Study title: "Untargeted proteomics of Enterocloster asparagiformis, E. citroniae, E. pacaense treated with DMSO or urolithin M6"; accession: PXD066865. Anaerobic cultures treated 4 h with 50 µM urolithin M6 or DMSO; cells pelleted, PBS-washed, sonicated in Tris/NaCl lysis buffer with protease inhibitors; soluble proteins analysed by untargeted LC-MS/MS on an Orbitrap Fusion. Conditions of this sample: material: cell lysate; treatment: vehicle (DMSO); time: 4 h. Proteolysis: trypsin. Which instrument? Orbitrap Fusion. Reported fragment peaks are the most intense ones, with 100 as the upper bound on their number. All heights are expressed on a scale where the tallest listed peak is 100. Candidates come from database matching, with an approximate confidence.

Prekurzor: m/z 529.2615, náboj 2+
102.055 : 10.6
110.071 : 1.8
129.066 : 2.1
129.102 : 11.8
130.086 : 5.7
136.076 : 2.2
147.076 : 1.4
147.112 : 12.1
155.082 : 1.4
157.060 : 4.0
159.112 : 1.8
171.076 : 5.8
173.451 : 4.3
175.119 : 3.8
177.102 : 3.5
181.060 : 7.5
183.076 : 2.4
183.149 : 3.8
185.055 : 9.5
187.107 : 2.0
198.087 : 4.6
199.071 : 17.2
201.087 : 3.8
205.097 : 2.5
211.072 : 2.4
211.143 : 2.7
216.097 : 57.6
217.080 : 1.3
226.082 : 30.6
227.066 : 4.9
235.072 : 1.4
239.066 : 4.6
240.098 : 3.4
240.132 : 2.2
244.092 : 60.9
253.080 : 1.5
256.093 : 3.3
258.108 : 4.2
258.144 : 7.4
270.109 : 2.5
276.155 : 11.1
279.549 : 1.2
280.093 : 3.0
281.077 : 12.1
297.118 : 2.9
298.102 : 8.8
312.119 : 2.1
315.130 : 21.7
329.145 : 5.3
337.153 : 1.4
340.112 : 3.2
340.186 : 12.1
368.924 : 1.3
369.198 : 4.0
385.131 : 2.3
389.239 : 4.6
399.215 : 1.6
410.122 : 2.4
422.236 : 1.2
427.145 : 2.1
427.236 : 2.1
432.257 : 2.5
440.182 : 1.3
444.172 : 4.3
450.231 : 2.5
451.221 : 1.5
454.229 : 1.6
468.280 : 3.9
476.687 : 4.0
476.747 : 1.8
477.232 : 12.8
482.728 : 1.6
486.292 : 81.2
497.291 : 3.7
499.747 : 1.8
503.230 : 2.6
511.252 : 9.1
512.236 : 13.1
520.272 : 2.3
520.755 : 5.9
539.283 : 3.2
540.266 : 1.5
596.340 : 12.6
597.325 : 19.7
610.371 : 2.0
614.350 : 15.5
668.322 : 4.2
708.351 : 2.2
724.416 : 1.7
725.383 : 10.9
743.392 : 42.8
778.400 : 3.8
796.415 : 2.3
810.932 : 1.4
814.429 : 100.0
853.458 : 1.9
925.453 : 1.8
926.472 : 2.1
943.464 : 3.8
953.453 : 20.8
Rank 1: NEAEQPLEK
Reliability: firm
Theoretical neutral mass: 1056.5088 Da
Precursor error: -0.3 ppm
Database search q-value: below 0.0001
Observed mass: 1056.508 Da
Fragment matches:
* 102.055 = imm E
* 129.102 = y1-H2O
* 130.086 = y1-NH3
* 147.112 = y1
* 183.076 = int. EA-H2O
* 183.149 = int. PL-CO
* 201.087 = int. EA
* 211.143 = int. PL
* 216.097 = a2
* 226.082 = b2-H2O
* 227.066 = b2-NH3
* 240.098 = int. EQ-H2O
* 244.092 = b2
* 258.108 = int. EQ
* 258.144 = y2-H2O
* 276.155 = y2
* 297.118 = b3-H2O
* 298.102 = b3-NH3
* 315.130 = b3
* 329.145 = int. AEQ
* 340.186 = int. PLE
* 389.239 = y3
* 427.145 = b4-NH3
* 444.172 = b4
* 468.280 = y4-H2O
* 486.292 = y4
* 596.340 = y5-H2O
* 597.325 = y5-NH3
* 614.350 = y5
* 725.383 = y6-H2O
* 743.392 = y6
* 796.415 = y7-H2O
* 814.429 = y7
* 925.453 = y8-H2O
* 943.464 = y8